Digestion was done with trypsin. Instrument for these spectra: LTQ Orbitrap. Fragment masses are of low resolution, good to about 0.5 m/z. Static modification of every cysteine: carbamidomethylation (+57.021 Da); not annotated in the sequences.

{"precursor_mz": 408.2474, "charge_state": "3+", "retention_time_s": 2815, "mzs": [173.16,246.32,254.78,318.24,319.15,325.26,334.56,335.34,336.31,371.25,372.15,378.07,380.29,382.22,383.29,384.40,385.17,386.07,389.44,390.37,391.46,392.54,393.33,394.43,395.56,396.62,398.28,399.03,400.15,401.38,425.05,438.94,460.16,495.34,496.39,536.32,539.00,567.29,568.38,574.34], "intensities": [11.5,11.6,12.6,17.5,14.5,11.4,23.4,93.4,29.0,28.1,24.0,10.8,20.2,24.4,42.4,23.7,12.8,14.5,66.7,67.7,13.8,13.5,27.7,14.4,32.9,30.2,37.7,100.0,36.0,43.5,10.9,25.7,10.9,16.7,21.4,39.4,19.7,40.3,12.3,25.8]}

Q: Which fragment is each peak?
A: 460.16 (y4) | 574.34 (y5 +N) | 399.03 (b3 +LRE) | 536.32 (b4 +H) | 325.26 (b5^2+ +I) | 438.94 (b7^2+ +NL) | 495.34 (b8^2+ +L) | 539.00 (b9^2+ +S) | 371.25 (a3) | 382.22 (b6^2+ or b3-NH3) | 400.15 (b3 isotope)

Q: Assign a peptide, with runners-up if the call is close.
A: LREHINLLSK (prob. 0.99)

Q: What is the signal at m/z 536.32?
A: The m/z 536.32 peak is b4, meaning the first 4 residues (LREH), charge 1+.